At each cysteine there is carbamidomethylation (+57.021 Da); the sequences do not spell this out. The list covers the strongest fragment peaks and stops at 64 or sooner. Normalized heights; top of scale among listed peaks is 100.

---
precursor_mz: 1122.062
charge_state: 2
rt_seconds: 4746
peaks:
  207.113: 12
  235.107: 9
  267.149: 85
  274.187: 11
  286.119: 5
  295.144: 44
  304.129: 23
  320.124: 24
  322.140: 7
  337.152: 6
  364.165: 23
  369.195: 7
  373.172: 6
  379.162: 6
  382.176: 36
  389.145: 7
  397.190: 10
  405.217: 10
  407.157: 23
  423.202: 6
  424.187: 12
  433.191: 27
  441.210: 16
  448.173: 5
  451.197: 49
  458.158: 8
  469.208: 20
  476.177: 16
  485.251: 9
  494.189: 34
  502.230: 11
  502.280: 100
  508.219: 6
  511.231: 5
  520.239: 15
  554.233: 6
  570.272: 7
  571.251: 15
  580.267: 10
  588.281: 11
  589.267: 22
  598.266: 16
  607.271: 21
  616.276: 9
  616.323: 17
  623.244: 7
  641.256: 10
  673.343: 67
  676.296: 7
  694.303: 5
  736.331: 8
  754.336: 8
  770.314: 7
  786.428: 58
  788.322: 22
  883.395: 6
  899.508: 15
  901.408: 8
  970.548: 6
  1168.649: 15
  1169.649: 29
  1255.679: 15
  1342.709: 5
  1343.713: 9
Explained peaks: 274.187 y2 | 502.280 y4 | 616.323 y5 | 673.343 y6 | 786.428 y7 | 899.508 y8 | 970.548 y9 | 1168.649 y11 | 1255.679 y12 | 1342.709 y13 | 295.144 b2 | 382.176 b3 | 469.208 b4 | 616.276 b5 | 788.322 b7 | 901.408 b8 | 485.251 y4-NH3 | 364.165 b3-H2O | 451.197 b4-H2O | 598.266 b5-H2O | 770.314 b7-H2O | 883.395 b8-H2O | 267.149 a2 | 441.210 a4 | 588.281 a5 | 207.113 int(FS-CO) | 235.107 int(FS) | 304.129 int(FSS-H2O) | 320.124 int(FGN[+0.9840]) | 322.140 int(FSS) | 373.172 int(GN[+0.9840]LS) | 379.162 int(SSFG) | 407.157 int(SFGN[+0.9840])
Hits:
1) FFSSFGN[+0.9840]LSSPTAILGNPMVR (confidence 98%)
Calculated monoisotopic mass: 2242.1092 Da | Intensity explained: 69% | Bonds covered: 15 of 20 | Precursor neutral mass: 2242.109 Da | Order taken from the database: G6-N7, P11-T12, P18-M19, V20-R21

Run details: The proteins underwent trypsin digestion. MS instrument: timsTOF HT.